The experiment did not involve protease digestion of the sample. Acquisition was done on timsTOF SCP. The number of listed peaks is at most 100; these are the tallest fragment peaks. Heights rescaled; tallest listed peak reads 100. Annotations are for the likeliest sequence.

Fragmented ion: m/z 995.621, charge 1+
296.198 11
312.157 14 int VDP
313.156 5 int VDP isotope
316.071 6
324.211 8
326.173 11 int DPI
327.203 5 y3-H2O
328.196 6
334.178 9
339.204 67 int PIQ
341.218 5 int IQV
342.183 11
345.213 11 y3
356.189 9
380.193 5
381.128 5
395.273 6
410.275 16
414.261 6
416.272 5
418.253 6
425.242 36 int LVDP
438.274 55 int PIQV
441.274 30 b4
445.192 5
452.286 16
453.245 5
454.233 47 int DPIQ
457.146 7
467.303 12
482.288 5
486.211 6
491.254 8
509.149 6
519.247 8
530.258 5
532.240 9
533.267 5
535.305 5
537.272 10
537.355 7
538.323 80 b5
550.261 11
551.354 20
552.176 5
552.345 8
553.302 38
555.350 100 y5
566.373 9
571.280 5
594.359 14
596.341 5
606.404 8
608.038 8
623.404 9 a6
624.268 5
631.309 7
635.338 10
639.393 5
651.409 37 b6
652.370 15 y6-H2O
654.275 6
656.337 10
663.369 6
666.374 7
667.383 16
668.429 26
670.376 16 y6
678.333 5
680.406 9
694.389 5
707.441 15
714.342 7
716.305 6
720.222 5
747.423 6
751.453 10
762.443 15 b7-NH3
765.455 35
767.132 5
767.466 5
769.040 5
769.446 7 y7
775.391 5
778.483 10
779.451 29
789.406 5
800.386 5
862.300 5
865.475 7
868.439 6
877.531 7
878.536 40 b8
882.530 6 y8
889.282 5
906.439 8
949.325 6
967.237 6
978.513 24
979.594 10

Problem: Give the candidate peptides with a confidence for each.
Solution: ILVDPIQVV (prob. 99%)

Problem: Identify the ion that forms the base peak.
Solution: What appears at m/z 555.350 is y5, namely the last 5 residues (PIQVV), charge 1+.

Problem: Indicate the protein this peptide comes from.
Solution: Diacylglycerol O-acyltransferase 1 (DGAT1, O75907), residues 113 to 121.

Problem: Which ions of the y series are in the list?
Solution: y3, y5, y6, y7 and y8.

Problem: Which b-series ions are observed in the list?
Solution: b4, b5, b6 and b8.